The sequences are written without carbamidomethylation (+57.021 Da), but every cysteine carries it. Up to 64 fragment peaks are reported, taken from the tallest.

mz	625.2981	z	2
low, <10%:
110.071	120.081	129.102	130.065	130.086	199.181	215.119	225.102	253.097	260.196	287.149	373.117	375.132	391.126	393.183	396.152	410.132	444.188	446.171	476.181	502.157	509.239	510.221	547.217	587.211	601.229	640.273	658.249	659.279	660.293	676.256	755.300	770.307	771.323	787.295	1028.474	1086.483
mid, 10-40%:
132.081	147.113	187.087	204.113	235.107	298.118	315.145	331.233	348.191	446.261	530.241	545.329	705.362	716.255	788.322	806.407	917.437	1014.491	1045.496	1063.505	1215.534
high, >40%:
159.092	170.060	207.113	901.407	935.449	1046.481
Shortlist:
1. WQETCVDAIK	very strong, 99%
Mods: only the fixed ones
Calculated monoisotopic mass: 1248.5809 Da
Error: +0.6 ppm
Matched intensity: 48%
Bonds covered: 9 of 9
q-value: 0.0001
Stretches of unproven order: none
Annotated peaks: 159.092 Imm-W, 935.449 y8, 1046.481 y9-NH3, 298.118 b2-NH3, 806.407 y7, 147.113 y1, 331.233 y3, 446.261 y4, 315.145 b2, 1045.496 y9-H2O, 1063.505 y9, 705.362 y6, 917.437 y8-H2O, 545.329 y5, 130.086 y1-NH3, 260.196 y2, 375.132 internal CVD, 129.102 y1-H2O, 446.171 internal CVDA, 373.117 internal ETC-H2O, 444.188 b3, 391.126 internal ETC, 476.181 internal TCVD, 287.149 a2

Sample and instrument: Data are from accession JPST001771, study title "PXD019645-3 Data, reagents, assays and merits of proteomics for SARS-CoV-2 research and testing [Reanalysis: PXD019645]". Conditions of this sample: material: cells. The proteins were cleaved with trypsin. MS instrument: Orbitrap Fusion Lumos.